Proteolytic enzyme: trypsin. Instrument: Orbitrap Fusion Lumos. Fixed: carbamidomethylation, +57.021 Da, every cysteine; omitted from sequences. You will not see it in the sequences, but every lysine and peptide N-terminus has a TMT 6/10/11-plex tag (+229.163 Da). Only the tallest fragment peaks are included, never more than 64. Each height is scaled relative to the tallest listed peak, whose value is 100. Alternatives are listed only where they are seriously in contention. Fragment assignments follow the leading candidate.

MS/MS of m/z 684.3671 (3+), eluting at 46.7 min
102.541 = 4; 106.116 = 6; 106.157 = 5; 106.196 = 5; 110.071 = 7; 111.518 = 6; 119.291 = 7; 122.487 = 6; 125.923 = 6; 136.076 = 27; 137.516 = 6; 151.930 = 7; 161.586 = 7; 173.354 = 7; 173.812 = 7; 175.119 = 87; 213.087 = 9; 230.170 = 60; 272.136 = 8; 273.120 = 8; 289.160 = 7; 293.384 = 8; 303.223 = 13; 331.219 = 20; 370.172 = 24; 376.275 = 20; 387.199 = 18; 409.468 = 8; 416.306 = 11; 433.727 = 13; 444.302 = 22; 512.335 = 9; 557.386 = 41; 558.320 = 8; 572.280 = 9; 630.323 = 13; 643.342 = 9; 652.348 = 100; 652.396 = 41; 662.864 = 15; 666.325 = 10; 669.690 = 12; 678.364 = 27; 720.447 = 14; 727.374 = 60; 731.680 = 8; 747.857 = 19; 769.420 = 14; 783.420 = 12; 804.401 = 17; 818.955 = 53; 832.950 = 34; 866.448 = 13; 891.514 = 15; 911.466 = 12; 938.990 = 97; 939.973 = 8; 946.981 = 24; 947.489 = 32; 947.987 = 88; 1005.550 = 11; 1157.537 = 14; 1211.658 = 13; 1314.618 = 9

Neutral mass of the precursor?
Subtract 1.00728 from the m/z and multiply the result by 3: 2050.079 Da.

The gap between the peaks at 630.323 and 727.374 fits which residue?
The gap amounts to 97.051; the matching residue is proline (P) at residue mass 97.053.

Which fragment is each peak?
y1	175.119
y3	387.199
y6	630.323
y7	727.374
y12^2+	666.325
y13^2+	747.857
y14^2+	804.401
b1	331.219
b2	444.302
b3	557.386
b4	720.447
b6	891.514
b7	1005.550
b9^2+	662.864
b12^2+	783.420
b13^2+	832.950
b15^2+	938.990
y2-H2O	272.136
y2-NH3	273.120
y3-NH3	370.172
y8-NH3	866.448
y8-NH3^2+	433.727
y10-NH3^2+	572.280
y12-NH3	1314.618
a1	303.223
a2	416.306
precursor-H2O^3+	678.364
PD internal	213.087
imm. Y	136.076
whole tag	230.170

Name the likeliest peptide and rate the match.
TIIYGNNYRPSGVPDR
Estimated confidence: very strong
Next best: none close

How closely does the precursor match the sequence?
Theoretical m/z = 684.3672, thus error = -0.2 ppm.

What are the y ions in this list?
y1, y3, y6, y7, y12, y13 and y14.

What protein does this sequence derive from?
Ig lambda variable (A0A291NH67), residues 61 to 76.